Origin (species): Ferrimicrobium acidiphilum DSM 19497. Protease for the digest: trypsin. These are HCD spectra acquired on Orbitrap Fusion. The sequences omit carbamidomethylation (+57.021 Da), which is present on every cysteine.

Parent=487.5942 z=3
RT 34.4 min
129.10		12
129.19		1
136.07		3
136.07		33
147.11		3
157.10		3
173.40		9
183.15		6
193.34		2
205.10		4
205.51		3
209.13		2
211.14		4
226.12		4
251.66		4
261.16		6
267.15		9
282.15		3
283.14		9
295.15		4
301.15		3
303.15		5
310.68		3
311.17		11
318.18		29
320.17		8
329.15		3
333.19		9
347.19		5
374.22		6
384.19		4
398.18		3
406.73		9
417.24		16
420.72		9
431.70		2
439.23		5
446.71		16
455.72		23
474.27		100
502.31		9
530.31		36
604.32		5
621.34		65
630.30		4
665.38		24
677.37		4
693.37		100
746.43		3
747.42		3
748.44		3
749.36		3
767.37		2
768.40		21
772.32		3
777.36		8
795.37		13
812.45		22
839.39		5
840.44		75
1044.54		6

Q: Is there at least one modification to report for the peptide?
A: No modifications to list.

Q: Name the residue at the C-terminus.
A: Lysine, i.e. K.

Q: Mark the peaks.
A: y1-18 129.10; imm. Y 136.07; y1 147.11; internal GV 157.10; internal PL-28 183.15; internal FG 205.10; y4^2 209.13; internal PL 211.14; y2 261.16; internal FF-28 267.15; internal FF 295.15; y3-17 301.15; b2-17 303.15; y6^2 311.17; y3 318.18; b2 320.17; b5^2 347.19; y4 417.24; b6^2 420.72; y5 474.27; a4 502.31; b4 530.31; y6-17 604.32; y6 621.34; a5 665.38; b5 693.37; y7 768.40; a6 812.45; b6 840.44; b8 1044.54

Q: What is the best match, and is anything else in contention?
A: YRPLYFFGVGNK (0.99)

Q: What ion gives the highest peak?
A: It is b5 at m/z 693.37: the first 5 residues (YRPLY), charge 1+.

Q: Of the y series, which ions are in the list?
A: y1, y2, y3, y4, y5, y6 and y7.

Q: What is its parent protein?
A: Periplasmic oligopeptide-binding protein (oppA, A0A0D8FXN5), residues 94 to 105.

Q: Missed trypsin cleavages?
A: None were missed.